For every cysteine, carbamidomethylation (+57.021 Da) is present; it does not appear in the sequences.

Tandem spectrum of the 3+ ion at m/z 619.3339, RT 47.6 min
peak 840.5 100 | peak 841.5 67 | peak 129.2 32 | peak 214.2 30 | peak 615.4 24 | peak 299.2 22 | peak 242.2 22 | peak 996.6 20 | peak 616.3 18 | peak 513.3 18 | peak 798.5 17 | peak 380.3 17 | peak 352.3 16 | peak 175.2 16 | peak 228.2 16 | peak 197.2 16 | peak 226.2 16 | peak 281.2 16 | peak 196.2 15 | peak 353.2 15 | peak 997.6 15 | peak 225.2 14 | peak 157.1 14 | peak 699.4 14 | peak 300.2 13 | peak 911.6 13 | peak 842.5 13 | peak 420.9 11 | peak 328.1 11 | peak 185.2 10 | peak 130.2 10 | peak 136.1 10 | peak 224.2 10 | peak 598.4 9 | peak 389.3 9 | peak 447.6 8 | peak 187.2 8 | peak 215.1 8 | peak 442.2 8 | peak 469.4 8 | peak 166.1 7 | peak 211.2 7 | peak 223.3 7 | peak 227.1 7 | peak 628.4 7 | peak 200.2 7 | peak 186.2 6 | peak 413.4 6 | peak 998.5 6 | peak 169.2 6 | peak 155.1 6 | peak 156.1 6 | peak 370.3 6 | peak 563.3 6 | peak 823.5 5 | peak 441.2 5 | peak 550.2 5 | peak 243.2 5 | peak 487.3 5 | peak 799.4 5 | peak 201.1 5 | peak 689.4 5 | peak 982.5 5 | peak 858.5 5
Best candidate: VQIADVNAEATQEALKR (90%)
Intensity explained: 9%; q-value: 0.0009; Source protein: 3-hydroxybutyryl-CoA dehydrogenase (MSMEG_6791, A0R761); Protein positions: 30-46; Species: Mycolicibacterium smegmatis; Observed mass: 1854.980 Da; Order taken from the database: V1-Q2, I3-E13, A14-K16
Annotation: 175.2 -> y1, 228.2 -> b2, 157.1 -> y1-H2O, 598.4 -> y5-H2O or a6, 469.4 -> y4-H2O, 211.2 -> b2-NH3, 200.2 -> a2, 487.3 -> y4

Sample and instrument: Taxon: Mycolicibacterium smegmatis. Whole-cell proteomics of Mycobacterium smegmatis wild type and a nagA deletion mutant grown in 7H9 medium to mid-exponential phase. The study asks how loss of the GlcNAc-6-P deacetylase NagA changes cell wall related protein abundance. Recorded for this sample: material: whole cells; medium: Middlebrook 7H9; time: mid-exponential phase (OD600 0.8); genotype: wild type. Peptides were generated by digestion with trypsin. Instrument of acquisition: Orbitrap Fusion. MS2 resolution: low (0.5 m/z tolerance).